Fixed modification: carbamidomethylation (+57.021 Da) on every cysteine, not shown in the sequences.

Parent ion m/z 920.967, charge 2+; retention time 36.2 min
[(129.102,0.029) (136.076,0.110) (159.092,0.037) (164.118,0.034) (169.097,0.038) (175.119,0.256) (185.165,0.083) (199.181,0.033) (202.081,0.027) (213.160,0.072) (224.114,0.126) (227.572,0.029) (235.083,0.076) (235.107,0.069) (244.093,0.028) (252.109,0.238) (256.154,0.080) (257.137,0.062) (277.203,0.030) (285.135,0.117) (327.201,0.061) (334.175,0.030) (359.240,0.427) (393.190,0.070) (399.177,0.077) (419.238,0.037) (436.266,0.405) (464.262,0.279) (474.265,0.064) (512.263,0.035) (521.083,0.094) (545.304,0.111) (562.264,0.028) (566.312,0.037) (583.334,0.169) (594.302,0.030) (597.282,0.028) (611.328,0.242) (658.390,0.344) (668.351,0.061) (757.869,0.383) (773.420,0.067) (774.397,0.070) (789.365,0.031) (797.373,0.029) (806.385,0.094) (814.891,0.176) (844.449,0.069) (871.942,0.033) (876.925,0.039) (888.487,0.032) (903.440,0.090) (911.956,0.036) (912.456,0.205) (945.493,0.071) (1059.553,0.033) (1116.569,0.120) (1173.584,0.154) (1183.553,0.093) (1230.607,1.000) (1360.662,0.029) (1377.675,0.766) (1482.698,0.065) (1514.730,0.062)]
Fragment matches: 1230.607 y13 | 1377.675 y14 | 359.240 y3 | 436.266 a4 | 757.869 y15++ | 658.390 y6 | 464.262 b4 | 175.119 y1 | 611.328 b5 | 252.109 int(NH) | 912.456 precursor-NH3++ | 814.891 y16++ | 583.334 a5 | 1173.584 y12 | 224.114 int(NH-CO) | 1116.569 y11 | 285.135 int(HF) | 545.304 y5 | 806.385 y16-NH3++ | 1183.553 b12 | 185.165 a2 | 399.177 int(NHF) | 213.160 b2 | 945.493 y9 | 844.449 y8 | 773.420 y7 | 1482.698 b15 | 474.265 y4 | 257.137 int(HF-CO) | 1514.730 y15 | 327.201 b3 | 668.351 b6 | 911.956 precursor-H2O++ | 512.263 int(LNHF) | 1059.553 y10 | 594.302 b5-NH3 | 1360.662 y14-NH3
Potential peptides:
1. VLNHFGGGNTADIADAIR - very strong
Formula: C79H125N25O26 | Theoretical neutral mass: 1839.9228 Da | Intensity explained: 84% | Source protein: Peptidase, S8A (Subtilisin) subfamily (MXAN_3285, Q1D789) | Neutral mass: 1839.919 Da

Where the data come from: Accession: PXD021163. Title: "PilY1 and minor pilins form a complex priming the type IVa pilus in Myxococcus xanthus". The sample comes from Myxococcus xanthus DK 1622. Experimental condition: strain: DK1622 derivative. Protein cleavage by trypsin. Spectrometer: Q Exactive.